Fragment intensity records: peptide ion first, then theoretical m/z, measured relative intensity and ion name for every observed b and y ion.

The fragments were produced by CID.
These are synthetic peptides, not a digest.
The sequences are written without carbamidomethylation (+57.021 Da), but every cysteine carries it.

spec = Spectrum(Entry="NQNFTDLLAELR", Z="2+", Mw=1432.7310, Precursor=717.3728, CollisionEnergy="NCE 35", data={243.109: (24, "b2+"), 288.203: (29, "y2+"), 357.152: (13, "b3+"), 415.243: (1, "y7++"), 417.246: (43, "y3+"), 488.283: (83, "y4+"), 504.220: (38, "b4+"), 539.301: (1, "y9++"), 596.322: (1, "y10++"), 601.367: (47, "y5+"), 605.268: (10, "b5+"), 660.351: (9, "y11++"), 714.451: (1, "y6+"), 829.478: (29, "y7+"), 833.379: (13, "b7+"), 930.525: (100, "y8+"), 946.463: (23, "b8+"), 1017.500: (14, "b9+"), 1077.594: (42, "y9+"), 1146.543: (15, "b10+"), 1191.637: (82, "y10+"), 1259.627: (6, "b11+"), 1319.695: (1, "y11+")})

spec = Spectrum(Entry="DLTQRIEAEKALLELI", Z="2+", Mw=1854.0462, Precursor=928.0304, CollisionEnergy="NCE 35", data={330.166: (1, "b3+"), 374.229: (1, "y3+"), 458.225: (1, "b4+"), 464.248: (1, "b8++"), 487.313: (1, "y4+"), 500.308: (1, "y9++"), 592.817: (2, "b10++"), 600.397: (2, "y5+"), 614.326: (13, "b5+"), 621.371: (1, "y11++"), 628.336: (12, "b11++"), 671.434: (7, "y6+"), 684.878: (15, "b12++"), 699.422: (9, "y12++"), 727.410: (40, "b6+"), 741.420: (12, "b13++"), 763.451: (1, "y13++"), 799.529: (8, "y7+"), 805.941: (31, "b14++"), 813.975: (4, "y14++"), 856.452: (74, "b7+"), 862.483: (53, "b15++"), 870.517: (29, "y15++"), 928.571: (1, "y8+"), 999.608: (5, "y9+"), 1056.532: (100, "b9+"), 1128.651: (2, "y10+"), 1184.627: (27, "b10+"), 1241.735: (1, "y11+"), 1255.664: (15, "b11+"), 1368.748: (15, "b12+"), 1397.836: (1, "y12+"), 1481.832: (5, "b13+"), 1525.895: (1, "y13+"), 1610.875: (1, "b14+"), 1626.943: (1, "y14+"), 1723.959: (1, "b15+")})

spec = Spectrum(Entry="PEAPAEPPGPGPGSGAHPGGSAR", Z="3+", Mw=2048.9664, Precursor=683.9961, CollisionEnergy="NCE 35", data={224.119: (1, "y5++"), 227.103: (3, "b2+"), 246.156: (1, "y2+"), 272.646: (1, "y6++"), 298.140: (13, "b3+"), 333.188: (1, "y3+"), 341.175: (1, "y7++"), 376.694: (1, "y8++"), 390.210: (1, "y4+"), 395.193: (1, "b4+"), 405.204: (1, "y9++"), 447.231: (1, "y5+"), 448.720: (1, "y10++"), 466.230: (2, "b5+"), 525.757: (3, "y12++"), 544.284: (7, "y6+"), 554.268: (1, "y13++"), 595.272: (32, "b6+"), 602.794: (5, "y14++"), 631.305: (4, "y15++"), 681.343: (1, "y7+"), 692.325: (1, "b7+"), 728.358: (100, "y17++"), 752.380: (1, "y8+"), 753.852: (5, "b17++"), 789.378: (1, "b8+"), 792.879: (4, "y18++"), 802.379: (1, "b18++"), 809.401: (1, "y9+"), 828.398: (3, "y19++"), 846.399: (1, "b9+"), 876.924: (55, "y20++"), 896.433: (1, "y10+"), 912.443: (12, "y21++"), 938.435: (1, "b22++"), 953.455: (1, "y11+"), 976.964: (2, "y22++"), 1000.473: (1, "b11+"), 1050.508: (1, "y12+"), 1097.526: (1, "b12+"), 1107.529: (1, "y13+"), 1154.548: (1, "b13+"), 1204.582: (1, "y14+"), 1241.580: (1, "b14+"), 1261.603: (1, "y15+"), 1298.601: (1, "b15+"), 1358.656: (1, "y16+"), 1369.638: (1, "b16+"), 1455.709: (1, "y17+"), 1506.697: (1, "b17+"), 1584.751: (1, "y18+")})

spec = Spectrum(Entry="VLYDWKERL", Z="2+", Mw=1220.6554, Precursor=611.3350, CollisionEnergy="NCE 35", data={213.160: (9, "b2+"), 288.203: (6, "y2+"), 366.214: (10, "y5++"), 376.223: (4, "b3+"), 403.216: (1, "b6++"), 417.246: (14, "y3+"), 423.727: (3, "y6++"), 467.737: (1, "b7++"), 491.250: (9, "b4+"), 505.259: (100, "y7++"), 545.341: (59, "y4+"), 545.788: (59, "b8++"), 561.801: (33, "y8++"), 677.329: (5, "b5+"), 731.420: (31, "y5+"), 805.424: (1, "b6+"), 846.447: (29, "y6+"), 934.467: (5, "b7+"), 1009.510: (40, "y7+"), 1090.568: (1, "b8+"), 1122.594: (2, "y8+")})

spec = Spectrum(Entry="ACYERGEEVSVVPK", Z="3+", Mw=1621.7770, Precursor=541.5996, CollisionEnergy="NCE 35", data={172.121: (1, "y3++"), 221.655: (1, "y4++"), 232.075: (7, "b2+"), 244.166: (3, "y2+"), 265.171: (1, "y5++"), 314.705: (1, "y6++"), 340.645: (1, "b5++"), 343.234: (2, "y3+"), 369.155: (1, "b6++"), 379.226: (1, "y7++"), 395.138: (1, "b3+"), 433.677: (4, "b7++"), 442.302: (2, "y4+"), 472.258: (1, "y9++"), 498.198: (7, "b8++"), 524.181: (1, "b4+"), 529.334: (9, "y5+"), 547.732: (1, "b9++"), 550.309: (1, "y10++"), 614.830: (6, "y11++"), 628.403: (4, "y6+"), 640.782: (1, "b11++"), 680.282: (1, "b5+"), 690.317: (1, "b12++"), 696.362: (100, "y12++"), 737.304: (1, "b6+"), 738.843: (1, "b13++"), 757.445: (3, "y7+"), 776.377: (3, "y13++"), 866.346: (1, "b7+"), 886.488: (1, "y8+"), 943.509: (1, "y9+"), 995.389: (2, "b8+"), 1094.457: (1, "b9+"), 1181.489: (1, "b10+"), 1280.558: (1, "b11+"), 1379.626: (1, "b12+")})

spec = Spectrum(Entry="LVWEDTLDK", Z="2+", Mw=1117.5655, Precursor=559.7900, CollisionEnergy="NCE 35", data={213.160: (17, "b2+"), 238.639: (1, "y4++"), 262.140: (1, "y2+"), 296.153: (1, "y5++"), 375.224: (1, "y3+"), 399.239: (3, "b3+"), 453.714: (31, "y7++"), 476.271: (2, "y4+"), 503.248: (2, "y8++"), 528.282: (4, "b4+"), 591.298: (6, "y5+"), 643.309: (1, "b5+"), 720.341: (10, "y6+"), 744.356: (1, "b6+"), 857.440: (2, "b7+"), 906.420: (100, "y7+"), 972.467: (2, "b8+"), 1005.489: (2, "y8+")})

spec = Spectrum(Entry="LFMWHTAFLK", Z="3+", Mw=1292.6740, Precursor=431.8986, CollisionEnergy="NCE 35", data={147.113: (2, "y1+"), 204.136: (1, "y3++"), 260.197: (1, "y2+"), 261.160: (16, "b2+"), 290.179: (1, "y5++"), 358.173: (4, "b5++"), 392.200: (1, "b3+"), 407.265: (2, "y3+"), 444.215: (1, "b7++"), 451.748: (5, "y7++"), 478.302: (1, "y4+"), 517.268: (27, "y8++"), 517.749: (100, "b8++"), 574.292: (7, "b9++"), 578.280: (1, "b4+"), 579.350: (2, "y5+"), 715.338: (2, "b5+"), 716.409: (3, "y6+"), 887.423: (1, "b7+"), 902.488: (1, "y7+"), 1034.492: (1, "b8+")})

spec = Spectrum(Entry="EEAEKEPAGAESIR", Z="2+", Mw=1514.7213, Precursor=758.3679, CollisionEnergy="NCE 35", data={259.092: (1, "b2+"), 288.203: (1, "y2+"), 330.130: (1, "b3+"), 352.190: (1, "y7++"), 375.235: (5, "y3+"), 400.717: (1, "y8++"), 459.172: (4, "b4+"), 465.238: (1, "y9++"), 471.214: (1, "b9++"), 504.278: (2, "y4+"), 506.733: (1, "b10++"), 529.285: (7, "y10++"), 575.315: (1, "y5+"), 587.267: (4, "b5+"), 593.807: (3, "y11++"), 629.325: (21, "y12++"), 632.336: (7, "y6+"), 671.312: (1, "b13++"), 693.847: (7, "y13++"), 703.373: (2, "y7+"), 716.310: (23, "b6+"), 800.426: (100, "y8+"), 813.362: (1, "b7+"), 884.400: (1, "b8+"), 929.469: (39, "y9+"), 941.421: (1, "b9+"), 1012.458: (1, "b10+"), 1057.564: (11, "y10+"), 1141.501: (2, "b11+"), 1186.606: (1, "y11+"), 1228.533: (1, "b12+"), 1257.643: (1, "y12+"), 1341.617: (1, "b13+"), 1386.686: (1, "y13+")})

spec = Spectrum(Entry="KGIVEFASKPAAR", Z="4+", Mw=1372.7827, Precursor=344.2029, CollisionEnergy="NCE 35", data={123.582: (1, "y2++"), 150.108: (1, "b3++"), 159.100: (1, "y3++"), 175.119: (3, "y1+"), 181.452: (1, "y5+++"), 199.642: (2, "b4++"), 207.627: (2, "y4++"), 210.462: (1, "y6+++"), 234.142: (4, "y7+++"), 246.156: (1, "y2+"), 264.163: (16, "b5++"), 271.674: (2, "y5++"), 283.164: (43, "y8+++"), 299.208: (6, "b3+"), 315.190: (18, "y6++"), 317.193: (1, "y3+"), 326.179: (6, "y9+++"), 337.697: (1, "b6++"), 350.709: (31, "y7++"), 353.206: (1, "b10+++"), 359.201: (2, "y10+++"), 373.216: (5, "b7++"), 376.885: (1, "b11+++"), 398.276: (26, "b4+"), 400.564: (2, "b12+++"), 414.246: (5, "y4+"), 416.732: (2, "b8++"), 424.243: (100, "y8++"), 480.779: (3, "b9++"), 488.764: (5, "y9++"), 527.319: (24, "b5+"), 529.306: (1, "b10++"), 538.298: (1, "y10++"), 542.341: (1, "y5+"), 564.824: (1, "b11++"), 600.343: (1, "b12++"), 623.351: (1, "y12++"), 629.373: (1, "y6+"), 674.387: (2, "b6+"), 700.410: (1, "y7+"), 745.424: (1, "b7+"), 832.456: (1, "b8+")})

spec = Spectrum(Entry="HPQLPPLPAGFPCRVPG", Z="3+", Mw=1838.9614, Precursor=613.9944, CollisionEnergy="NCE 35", data={173.092: (3, "y2+"), 182.092: (1, "b3++"), 235.119: (7, "b2+"), 238.634: (1, "b4++"), 272.160: (1, "y3+"), 287.161: (1, "b5++"), 335.687: (3, "b6++"), 343.176: (21, "y6++"), 363.178: (1, "b3+"), 392.229: (4, "b7++"), 416.710: (7, "y7++"), 428.262: (3, "y4+"), 440.756: (11, "b8++"), 445.221: (6, "y8++"), 476.262: (12, "b4+"), 476.274: (12, "b9++"), 504.785: (26, "b10++"), 529.266: (29, "y10++"), 578.319: (100, "b11++"), 585.808: (22, "y11++"), 588.292: (12, "y5+"), 626.846: (1, "b12++"), 634.334: (2, "y12++"), 670.367: (1, "b6+"), 682.861: (3, "y13++"), 685.345: (46, "y6+"), 706.861: (4, "b13++"), 739.403: (6, "y14++"), 783.451: (25, "b7+"), 784.911: (17, "b14++"), 803.432: (4, "y15++"), 832.413: (6, "y7+"), 851.958: (1, "y16++"), 880.504: (2, "b8+"), 882.972: (4, "b16++"), 889.435: (6, "y8+"), 951.541: (5, "b9+"), 960.472: (1, "y9+"), 1008.562: (7, "b10+"), 1057.525: (3, "y10+"), 1155.631: (6, "b11+")})

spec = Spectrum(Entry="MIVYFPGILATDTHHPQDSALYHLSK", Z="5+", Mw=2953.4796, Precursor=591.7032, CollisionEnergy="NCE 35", data={174.118: (1, "y3++"), 234.145: (1, "y2+"), 242.648: (1, "y4++"), 245.132: (5, "b2+"), 254.150: (1, "y6+++"), 324.179: (1, "y5++"), 344.200: (1, "b3+"), 345.182: (1, "y9+++"), 347.229: (1, "y3+"), 380.721: (1, "y6++"), 416.240: (1, "y7++"), 420.219: (1, "y11+++"), 459.756: (1, "y8++"), 484.288: (1, "y4+"), 507.264: (1, "b4+"), 511.592: (1, "y13+++"), 581.299: (1, "y10++"), 583.617: (1, "y15+++"), 598.640: (1, "b16+++"), 629.825: (1, "y11++"), 640.978: (1, "y17+++"), 641.326: (4, "b17+++"), 647.351: (1, "y5+"), 654.332: (20, "b5+"), 678.673: (100, "y18+++"), 698.354: (1, "y12++"), 708.679: (1, "b19+++"), 716.367: (1, "y19+++"), 732.358: (1, "b20+++"), 735.375: (1, "y20+++"), 751.385: (1, "b6+"), 760.435: (1, "y6+"), 780.400: (1, "b14++"), 808.406: (1, "b7+"), 816.748: (1, "y22+++"), 817.408: (57, "y14++"), 824.407: (1, "b22+++"), 831.472: (1, "y7+"), 848.929: (1, "b15++"), 871.103: (13, "y23+++"), 874.921: (1, "y15++"), 897.456: (1, "b16++"), 907.788: (1, "b24+++"), 918.504: (1, "y8+"), 921.490: (1, "b8+"), 925.445: (1, "y16++"), 936.799: (1, "b25+++"), 941.820: (1, "y25+++"), 960.964: (1, "y17++"), 961.485: (1, "b17++"), 1017.506: (1, "y18++"), 1033.531: (1, "y9+"), 1034.574: (1, "b9+"), 1074.048: (1, "y19++"), 1102.558: (1, "y20++"), 1105.611: (1, "b10+"), 1151.085: (1, "y21++"), 1154.575: (1, "b21++"), 1161.590: (1, "y10+"), 1258.643: (1, "y11+"), 1355.685: (1, "y24++")})

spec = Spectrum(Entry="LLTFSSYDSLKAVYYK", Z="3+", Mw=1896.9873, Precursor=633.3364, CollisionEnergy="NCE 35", data={227.175: (4, "b2+"), 237.123: (1, "y3++"), 310.176: (1, "y2+"), 322.176: (1, "y5++"), 328.223: (1, "b3+"), 386.224: (1, "y6++"), 442.766: (1, "y7++"), 473.239: (1, "y3+"), 475.292: (1, "b4+"), 486.282: (4, "y8++"), 543.795: (1, "y9++"), 562.324: (1, "b5+"), 572.308: (1, "y4+"), 625.327: (1, "y10++"), 643.345: (1, "y5+"), 649.356: (1, "b6+"), 663.851: (1, "b12++"), 668.843: (4, "y11++"), 712.359: (17, "y12++"), 771.440: (1, "y6+"), 785.893: (16, "y13++"), 794.917: (1, "b14++"), 812.419: (1, "b7+"), 836.417: (100, "y14++"), 876.448: (1, "b15++"), 884.524: (4, "y7+"), 892.959: (4, "y15++"), 927.446: (1, "b8+"), 971.556: (1, "y8+"), 1014.478: (1, "b9+"), 1086.583: (1, "y9+"), 1127.562: (1, "b10+"), 1249.646: (1, "y10+"), 1255.657: (1, "b11+"), 1326.694: (1, "b12+"), 1336.678: (1, "y11+"), 1423.710: (1, "y12+"), 1570.779: (1, "y13+")})

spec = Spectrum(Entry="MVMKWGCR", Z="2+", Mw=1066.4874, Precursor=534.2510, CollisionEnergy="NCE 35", data={175.119: (5, "y1+"), 231.116: (17, "b2+"), 335.150: (3, "y2+"), 338.669: (1, "b5++"), 353.676: (10, "y5++"), 362.157: (8, "b3+"), 367.180: (1, "b6++"), 392.171: (37, "y3+"), 419.197: (63, "y6++"), 447.195: (6, "b7++"), 468.731: (17, "y7++"), 490.252: (21, "b4+"), 578.250: (100, "y4+"), 676.331: (13, "b5+"), 706.345: (37, "y5+"), 733.352: (2, "b6+"), 837.386: (51, "y6+"), 893.383: (4, "b7+"), 936.454: (5, "y7+")})

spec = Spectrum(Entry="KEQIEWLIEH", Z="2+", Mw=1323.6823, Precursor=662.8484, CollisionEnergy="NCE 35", data={258.145: (6, "b2+"), 285.119: (18, "y2+"), 349.187: (1, "y5++"), 386.203: (4, "b3+"), 398.203: (21, "y3+"), 407.708: (2, "b6++"), 464.250: (4, "b7++"), 470.250: (1, "y7++"), 499.287: (13, "b4+"), 511.287: (23, "y4+"), 520.792: (3, "b8++"), 534.280: (2, "y8++"), 585.314: (1, "b9++"), 598.801: (4, "y9++"), 628.330: (17, "b5+"), 697.367: (37, "y5+"), 814.409: (18, "b6+"), 826.409: (35, "y6+"), 927.493: (37, "b7+"), 939.493: (18, "y7+"), 1040.578: (68, "b8+"), 1067.552: (22, "y8+"), 1169.620: (100, "b9+"), 1196.595: (42, "y9+")})